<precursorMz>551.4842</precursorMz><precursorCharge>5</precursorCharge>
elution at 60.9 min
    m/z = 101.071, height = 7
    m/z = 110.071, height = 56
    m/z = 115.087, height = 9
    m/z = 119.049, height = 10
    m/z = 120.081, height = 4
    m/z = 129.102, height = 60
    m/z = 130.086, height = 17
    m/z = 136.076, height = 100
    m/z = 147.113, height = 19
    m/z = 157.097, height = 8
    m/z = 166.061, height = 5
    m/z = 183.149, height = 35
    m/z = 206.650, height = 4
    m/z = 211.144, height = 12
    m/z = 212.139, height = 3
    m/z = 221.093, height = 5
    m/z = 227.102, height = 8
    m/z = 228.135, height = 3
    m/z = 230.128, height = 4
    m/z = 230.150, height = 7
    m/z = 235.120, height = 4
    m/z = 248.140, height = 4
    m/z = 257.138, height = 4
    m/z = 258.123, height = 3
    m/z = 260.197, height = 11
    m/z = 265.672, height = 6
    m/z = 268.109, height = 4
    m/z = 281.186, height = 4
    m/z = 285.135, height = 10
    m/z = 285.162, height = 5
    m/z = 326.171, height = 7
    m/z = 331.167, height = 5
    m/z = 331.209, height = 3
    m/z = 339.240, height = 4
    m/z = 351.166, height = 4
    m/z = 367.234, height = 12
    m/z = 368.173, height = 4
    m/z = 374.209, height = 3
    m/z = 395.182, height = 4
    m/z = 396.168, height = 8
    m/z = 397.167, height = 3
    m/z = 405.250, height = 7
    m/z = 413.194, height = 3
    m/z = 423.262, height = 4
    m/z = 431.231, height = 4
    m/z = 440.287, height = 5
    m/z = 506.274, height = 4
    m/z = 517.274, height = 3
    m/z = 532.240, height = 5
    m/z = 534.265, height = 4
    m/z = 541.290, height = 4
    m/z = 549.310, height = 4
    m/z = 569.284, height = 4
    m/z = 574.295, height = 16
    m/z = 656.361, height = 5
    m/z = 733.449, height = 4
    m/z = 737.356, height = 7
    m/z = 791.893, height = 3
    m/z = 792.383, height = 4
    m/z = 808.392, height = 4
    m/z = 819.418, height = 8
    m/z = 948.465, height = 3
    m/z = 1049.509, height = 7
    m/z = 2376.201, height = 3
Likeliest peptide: TKPIYGVQFHPEVAHTEYGN[Ammonia-loss]EILK (doubtful)
Neutral mass: 2752.385 Da
Ion assignments:
101.071  imm(Q)
110.071  imm(H)
120.081  imm(F)
129.102  y1-18
130.086  y1-17
136.076  imm(Y)
147.113  y1
157.097  int GV
183.149  int PI-28
211.144  int PI
212.139  b2-18
221.093  int YG
227.102  int PE
228.135  int VQ
230.150  b2
235.120  int HP
257.138  int FH-28
260.197  y2
285.135  int FH
326.171  int PEV
339.240  int KPI
374.209  int PIY
413.194  int QFH
423.262  b4-17
431.231  int PIYG
440.287  b4
534.265  int PEVAH
656.361  y6
791.893  y14(2+)
819.418  y7
948.465  y8
1049.509  y9

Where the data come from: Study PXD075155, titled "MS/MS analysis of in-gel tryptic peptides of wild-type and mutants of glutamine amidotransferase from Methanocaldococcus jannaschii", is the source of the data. The origin of the sample is Methanocaldococcus jannaschii. Purified protein run on 12% SDS-PAGE, band cut out, reduced with DTT, in-gel trypsin digestion, C18 desalting; nanoLC (PepMap C18, 25 cm) Q Exactive HF, positive mode, data-dependent top-15 HCD MS/MS. Enzyme used for proteolysis: trypsin. For these measurements the instrument was Q Exactive HF.